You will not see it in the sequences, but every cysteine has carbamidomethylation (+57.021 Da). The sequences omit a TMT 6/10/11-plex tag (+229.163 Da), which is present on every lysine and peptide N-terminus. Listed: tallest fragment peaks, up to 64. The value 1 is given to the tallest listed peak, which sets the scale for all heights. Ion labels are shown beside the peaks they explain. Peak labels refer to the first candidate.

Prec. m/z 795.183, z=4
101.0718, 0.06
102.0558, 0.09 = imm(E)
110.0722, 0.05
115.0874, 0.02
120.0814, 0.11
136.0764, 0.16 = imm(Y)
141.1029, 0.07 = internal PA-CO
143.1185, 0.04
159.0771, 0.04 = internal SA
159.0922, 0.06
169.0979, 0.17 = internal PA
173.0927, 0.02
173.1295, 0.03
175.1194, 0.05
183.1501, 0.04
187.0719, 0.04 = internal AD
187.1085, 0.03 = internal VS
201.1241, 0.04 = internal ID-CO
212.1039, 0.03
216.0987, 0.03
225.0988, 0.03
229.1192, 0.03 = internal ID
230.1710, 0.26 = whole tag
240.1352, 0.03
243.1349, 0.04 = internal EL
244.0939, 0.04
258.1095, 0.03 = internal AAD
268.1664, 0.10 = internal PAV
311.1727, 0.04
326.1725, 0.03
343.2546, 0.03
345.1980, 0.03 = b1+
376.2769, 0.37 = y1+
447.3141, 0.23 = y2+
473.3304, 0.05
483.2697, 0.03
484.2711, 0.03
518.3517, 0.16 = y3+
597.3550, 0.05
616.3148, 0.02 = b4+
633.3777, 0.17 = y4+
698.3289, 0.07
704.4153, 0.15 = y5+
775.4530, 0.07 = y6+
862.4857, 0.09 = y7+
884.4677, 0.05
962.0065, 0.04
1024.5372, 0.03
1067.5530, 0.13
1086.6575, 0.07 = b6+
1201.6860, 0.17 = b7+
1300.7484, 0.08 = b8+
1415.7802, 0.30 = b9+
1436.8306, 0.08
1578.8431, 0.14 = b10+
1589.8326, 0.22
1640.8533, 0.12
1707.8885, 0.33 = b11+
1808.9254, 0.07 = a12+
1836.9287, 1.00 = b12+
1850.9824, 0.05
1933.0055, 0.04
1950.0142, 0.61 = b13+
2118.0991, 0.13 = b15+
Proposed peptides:
* DAAEKIDVDYEELPAVVSAADAAK | secure
Mods: only the fixed ones
Formula: C132[13C]12H232N29[15N]3O47
Bond coverage: 18 of 23
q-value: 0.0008
Observed mass: 3176.703 Da

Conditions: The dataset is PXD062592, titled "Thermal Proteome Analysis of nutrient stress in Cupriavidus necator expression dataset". Source species: Cupriavidus necator H16. Sample details: strain: H16; material: cells. Enzyme: trypsin. These spectra were measured on Q Exactive. These are deconvoluted peaks, so an ion of higher charge, the precursor included, can appear at its 1+ m/z.